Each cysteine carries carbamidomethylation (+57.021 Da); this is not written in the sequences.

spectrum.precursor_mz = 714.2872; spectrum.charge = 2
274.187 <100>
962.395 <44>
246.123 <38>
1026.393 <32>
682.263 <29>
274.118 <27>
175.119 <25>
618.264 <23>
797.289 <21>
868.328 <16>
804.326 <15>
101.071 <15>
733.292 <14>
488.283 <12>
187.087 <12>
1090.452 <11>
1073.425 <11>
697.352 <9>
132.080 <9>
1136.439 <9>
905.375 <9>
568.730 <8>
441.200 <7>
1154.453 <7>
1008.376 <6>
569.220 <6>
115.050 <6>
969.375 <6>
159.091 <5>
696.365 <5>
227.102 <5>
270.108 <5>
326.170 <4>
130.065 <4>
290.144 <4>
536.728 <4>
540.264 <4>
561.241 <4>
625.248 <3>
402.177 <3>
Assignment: SWQGTADGGM[Oxidation]MDR
Confidence in the match: tentative
Next best: SWQGTADGGMM[Oxidation]DR [tentative]
Observed mass: 1426.560 Da
Labelled peaks (top candidate):
m/z 962.395: y10-64
m/z 246.123: a2
m/z 1026.393: y10
m/z 682.263: y6
m/z 274.118: b2
m/z 175.119: y1
m/z 618.264: y6-64
m/z 797.289: y7
m/z 868.328: y8
m/z 804.326: y8-64
m/z 101.071: Q immonium
m/z 733.292: y7-64
m/z 1090.452: y11-64
m/z 1136.439: y11-18
m/z 905.375: y9-64
m/z 568.730: y11-18(2+)
m/z 1154.453: y11
m/z 569.220: y11-17(2+)
m/z 115.050: internal-GG
m/z 969.375: y9
m/z 159.091: W immonium
m/z 290.144: y2
m/z 561.241: y5-64
m/z 625.248: y5
m/z 402.177: b3

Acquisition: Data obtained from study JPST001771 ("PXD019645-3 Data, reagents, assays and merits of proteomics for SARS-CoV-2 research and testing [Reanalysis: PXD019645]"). Sample conditions: material: cells. Digestion enzyme: trypsin. Instrument | Orbitrap Fusion Lumos.